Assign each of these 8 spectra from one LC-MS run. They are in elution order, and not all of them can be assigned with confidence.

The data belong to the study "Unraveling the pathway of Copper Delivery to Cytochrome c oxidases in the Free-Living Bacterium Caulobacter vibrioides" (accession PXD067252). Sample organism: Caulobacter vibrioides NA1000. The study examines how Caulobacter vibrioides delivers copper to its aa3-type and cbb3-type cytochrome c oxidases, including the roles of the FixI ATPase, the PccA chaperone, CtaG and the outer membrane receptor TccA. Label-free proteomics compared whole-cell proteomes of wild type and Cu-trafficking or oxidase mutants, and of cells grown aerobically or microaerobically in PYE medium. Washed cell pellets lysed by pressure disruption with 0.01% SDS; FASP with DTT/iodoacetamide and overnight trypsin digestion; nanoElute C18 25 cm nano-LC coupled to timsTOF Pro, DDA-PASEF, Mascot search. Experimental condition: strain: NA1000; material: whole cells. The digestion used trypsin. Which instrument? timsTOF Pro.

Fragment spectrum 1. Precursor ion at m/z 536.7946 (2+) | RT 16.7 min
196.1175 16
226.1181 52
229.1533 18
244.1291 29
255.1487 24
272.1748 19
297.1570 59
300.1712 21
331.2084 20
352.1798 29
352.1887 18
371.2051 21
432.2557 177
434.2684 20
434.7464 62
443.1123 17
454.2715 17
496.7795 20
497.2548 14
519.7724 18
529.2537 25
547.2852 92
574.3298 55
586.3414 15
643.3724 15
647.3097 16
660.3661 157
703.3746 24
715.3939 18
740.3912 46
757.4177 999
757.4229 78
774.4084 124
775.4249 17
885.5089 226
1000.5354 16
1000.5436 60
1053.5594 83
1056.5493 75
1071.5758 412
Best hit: no reliable match
Seems to contain ions of: ADKPLDTGVR/2 at m/z 536.29, with y3 331.2084, y4 432.2557, y5 547.2852, y6 660.3661, y7 757.4177, y9 1000.5436

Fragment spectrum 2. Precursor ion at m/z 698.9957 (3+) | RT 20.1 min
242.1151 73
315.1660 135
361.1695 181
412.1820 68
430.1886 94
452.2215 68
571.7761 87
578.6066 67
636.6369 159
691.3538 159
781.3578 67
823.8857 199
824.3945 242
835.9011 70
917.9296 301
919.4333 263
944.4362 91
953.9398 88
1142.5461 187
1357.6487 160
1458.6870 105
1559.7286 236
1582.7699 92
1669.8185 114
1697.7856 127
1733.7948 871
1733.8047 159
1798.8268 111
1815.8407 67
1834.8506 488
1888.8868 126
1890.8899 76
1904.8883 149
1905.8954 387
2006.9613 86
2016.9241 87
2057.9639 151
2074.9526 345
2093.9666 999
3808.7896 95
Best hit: no peptide assigned
Seems to contain ions of: STATSSTTSQHHIM(+15.99)GVYNR/3 at m/z 698.66, with b4 361.1695, y3 452.2215, y9 1142.5461, y11 1357.6487, y12 1458.6870, y13 1559.7286, y15 1733.8047, y16 1834.8506, y17 1905.8954

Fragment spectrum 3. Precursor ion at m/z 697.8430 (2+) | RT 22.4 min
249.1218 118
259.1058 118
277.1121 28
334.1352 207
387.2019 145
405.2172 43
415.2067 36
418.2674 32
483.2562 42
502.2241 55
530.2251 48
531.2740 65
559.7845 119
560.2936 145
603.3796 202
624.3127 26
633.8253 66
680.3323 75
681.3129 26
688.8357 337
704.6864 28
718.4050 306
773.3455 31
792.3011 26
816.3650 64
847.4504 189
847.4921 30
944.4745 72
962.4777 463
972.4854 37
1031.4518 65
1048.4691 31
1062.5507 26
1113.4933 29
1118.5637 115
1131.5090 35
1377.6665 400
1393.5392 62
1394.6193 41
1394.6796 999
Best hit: none found

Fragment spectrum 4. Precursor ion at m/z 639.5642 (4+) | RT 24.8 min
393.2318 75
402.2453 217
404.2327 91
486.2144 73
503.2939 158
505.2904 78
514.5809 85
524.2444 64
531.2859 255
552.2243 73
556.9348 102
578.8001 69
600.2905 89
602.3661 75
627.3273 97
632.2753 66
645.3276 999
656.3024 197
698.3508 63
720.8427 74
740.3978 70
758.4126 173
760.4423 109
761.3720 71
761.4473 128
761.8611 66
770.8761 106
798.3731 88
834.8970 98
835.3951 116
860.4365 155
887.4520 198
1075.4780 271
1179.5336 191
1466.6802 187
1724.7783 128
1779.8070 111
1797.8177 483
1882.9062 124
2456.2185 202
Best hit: none found

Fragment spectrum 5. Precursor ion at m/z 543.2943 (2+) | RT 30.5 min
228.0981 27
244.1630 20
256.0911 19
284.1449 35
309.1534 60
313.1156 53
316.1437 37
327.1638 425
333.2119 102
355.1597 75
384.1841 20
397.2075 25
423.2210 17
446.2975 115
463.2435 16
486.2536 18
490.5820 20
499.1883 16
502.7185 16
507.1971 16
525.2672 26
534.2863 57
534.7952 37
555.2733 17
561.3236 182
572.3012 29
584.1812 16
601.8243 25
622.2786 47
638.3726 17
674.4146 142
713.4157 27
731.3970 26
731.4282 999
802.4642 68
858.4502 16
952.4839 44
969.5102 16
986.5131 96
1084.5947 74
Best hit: unassigned

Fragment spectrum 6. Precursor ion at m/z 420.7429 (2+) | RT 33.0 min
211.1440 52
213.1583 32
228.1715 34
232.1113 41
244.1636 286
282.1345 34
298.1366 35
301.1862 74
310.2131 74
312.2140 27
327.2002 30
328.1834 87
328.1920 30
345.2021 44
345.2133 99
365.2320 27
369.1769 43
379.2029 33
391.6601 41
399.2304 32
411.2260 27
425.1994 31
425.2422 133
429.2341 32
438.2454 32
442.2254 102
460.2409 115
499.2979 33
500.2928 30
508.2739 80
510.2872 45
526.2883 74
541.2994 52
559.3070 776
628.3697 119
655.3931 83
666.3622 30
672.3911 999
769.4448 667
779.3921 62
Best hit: no reliable match

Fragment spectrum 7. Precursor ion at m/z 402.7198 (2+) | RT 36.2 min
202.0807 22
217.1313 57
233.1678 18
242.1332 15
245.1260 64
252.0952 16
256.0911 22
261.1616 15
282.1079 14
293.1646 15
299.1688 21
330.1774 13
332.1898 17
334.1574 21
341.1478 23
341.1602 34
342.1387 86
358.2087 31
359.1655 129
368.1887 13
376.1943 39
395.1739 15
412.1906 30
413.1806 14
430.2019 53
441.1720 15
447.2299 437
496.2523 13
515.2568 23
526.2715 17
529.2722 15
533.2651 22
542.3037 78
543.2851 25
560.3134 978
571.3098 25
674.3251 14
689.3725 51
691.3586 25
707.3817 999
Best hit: unknown

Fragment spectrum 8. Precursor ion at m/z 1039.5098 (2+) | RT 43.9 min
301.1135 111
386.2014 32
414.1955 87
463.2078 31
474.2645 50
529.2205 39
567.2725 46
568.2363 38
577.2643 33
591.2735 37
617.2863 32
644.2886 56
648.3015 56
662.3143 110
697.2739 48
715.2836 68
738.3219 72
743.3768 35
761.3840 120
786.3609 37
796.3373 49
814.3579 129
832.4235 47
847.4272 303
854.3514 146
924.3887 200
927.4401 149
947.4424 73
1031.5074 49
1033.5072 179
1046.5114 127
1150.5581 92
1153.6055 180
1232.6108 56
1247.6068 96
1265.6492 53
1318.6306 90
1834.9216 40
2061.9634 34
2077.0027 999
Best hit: unassigned
Seems to contain ions of: LAYDQAVADVWPEFAQAGK/2 at m/z 1040.02, with y5 474.2645, b5 591.2735, b6 662.3143, b7 761.3840, b8 832.4235, y8 847.4272, b9 947.4424, y9 1033.5072, b10 1046.5114, y11 1247.6068